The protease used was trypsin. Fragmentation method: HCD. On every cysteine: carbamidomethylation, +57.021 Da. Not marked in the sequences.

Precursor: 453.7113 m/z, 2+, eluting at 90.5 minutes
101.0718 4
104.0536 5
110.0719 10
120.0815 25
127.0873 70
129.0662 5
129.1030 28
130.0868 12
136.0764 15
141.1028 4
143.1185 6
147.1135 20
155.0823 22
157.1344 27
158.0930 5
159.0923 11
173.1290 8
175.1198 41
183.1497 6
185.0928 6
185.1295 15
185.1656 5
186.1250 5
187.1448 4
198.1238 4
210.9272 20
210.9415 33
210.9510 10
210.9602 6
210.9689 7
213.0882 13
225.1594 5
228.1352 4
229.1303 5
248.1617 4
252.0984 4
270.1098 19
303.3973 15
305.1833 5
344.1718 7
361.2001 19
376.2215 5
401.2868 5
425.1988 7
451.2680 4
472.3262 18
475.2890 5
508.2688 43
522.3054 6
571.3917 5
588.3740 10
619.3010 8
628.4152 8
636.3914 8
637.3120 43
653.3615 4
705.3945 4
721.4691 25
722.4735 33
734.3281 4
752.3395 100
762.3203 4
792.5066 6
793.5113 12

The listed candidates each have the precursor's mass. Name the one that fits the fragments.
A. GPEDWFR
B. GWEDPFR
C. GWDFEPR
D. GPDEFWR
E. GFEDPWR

D

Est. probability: 0.99
Explained peaks: 752.34 y5; 127.09 a2; 508.27 y3; 637.31 y4; 175.12 y1; 120.08 imm F; 155.08 b2; 270.11 b3; 361.20 y2; 213.09 PD internal; 159.09 imm W; 619.30 y4-18; 425.20 y6^2+; 344.17 y2-17; 185.09 PD-28 internal; 158.09 y1-17; 734.33 y5-18; 252.10 b3-18